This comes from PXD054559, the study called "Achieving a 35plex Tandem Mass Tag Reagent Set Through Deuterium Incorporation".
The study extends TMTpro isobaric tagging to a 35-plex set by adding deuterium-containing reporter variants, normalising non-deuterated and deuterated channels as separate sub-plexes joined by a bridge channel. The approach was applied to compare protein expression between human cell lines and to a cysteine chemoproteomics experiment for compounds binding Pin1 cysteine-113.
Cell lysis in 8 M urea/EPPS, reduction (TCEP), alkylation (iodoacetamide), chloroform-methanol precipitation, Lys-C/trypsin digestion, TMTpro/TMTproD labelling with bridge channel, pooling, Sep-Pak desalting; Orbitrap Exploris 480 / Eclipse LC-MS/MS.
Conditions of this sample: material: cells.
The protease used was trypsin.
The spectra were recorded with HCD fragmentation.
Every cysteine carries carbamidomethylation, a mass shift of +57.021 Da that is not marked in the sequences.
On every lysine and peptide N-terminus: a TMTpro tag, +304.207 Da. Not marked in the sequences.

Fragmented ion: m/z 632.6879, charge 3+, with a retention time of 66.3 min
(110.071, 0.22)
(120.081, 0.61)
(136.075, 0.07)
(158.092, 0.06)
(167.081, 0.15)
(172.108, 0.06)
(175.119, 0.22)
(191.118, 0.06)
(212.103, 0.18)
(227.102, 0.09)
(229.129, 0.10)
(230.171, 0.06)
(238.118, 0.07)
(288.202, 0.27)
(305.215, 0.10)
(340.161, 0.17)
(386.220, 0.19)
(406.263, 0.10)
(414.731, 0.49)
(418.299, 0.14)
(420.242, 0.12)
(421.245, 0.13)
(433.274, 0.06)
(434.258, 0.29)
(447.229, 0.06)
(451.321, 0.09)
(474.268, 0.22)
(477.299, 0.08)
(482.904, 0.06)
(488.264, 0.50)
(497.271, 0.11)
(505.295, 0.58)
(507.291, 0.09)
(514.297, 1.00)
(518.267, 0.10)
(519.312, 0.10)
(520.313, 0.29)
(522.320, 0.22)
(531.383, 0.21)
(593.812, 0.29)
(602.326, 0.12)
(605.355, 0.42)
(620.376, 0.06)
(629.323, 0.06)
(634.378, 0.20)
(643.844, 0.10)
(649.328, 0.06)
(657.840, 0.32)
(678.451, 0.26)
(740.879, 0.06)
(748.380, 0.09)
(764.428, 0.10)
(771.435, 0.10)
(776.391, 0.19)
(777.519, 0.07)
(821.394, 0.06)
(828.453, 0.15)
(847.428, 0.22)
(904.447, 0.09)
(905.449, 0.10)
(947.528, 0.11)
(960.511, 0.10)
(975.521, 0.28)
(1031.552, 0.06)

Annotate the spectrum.
y1 +R (175.119), y4 +SQG (447.229), y5 +A (518.267), y8 +SEI (847.428), y9 +G (904.447), b1 +I (418.299), b2 +L (531.383), b3 +F (678.451), b4 +V (777.519), y1-NH3 (158.092), F immonium (120.081), cleaved tag (305.215), y9 iso1 (905.449)

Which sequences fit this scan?
  ILFVSQGSEIASQGR (confidence 99%)

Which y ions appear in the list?
y1, y4, y5, y8 and y9.

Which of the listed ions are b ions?
b1, b2, b3 and b4.

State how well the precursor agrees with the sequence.
Calc. m/z 632.6885, error -1.0 ppm.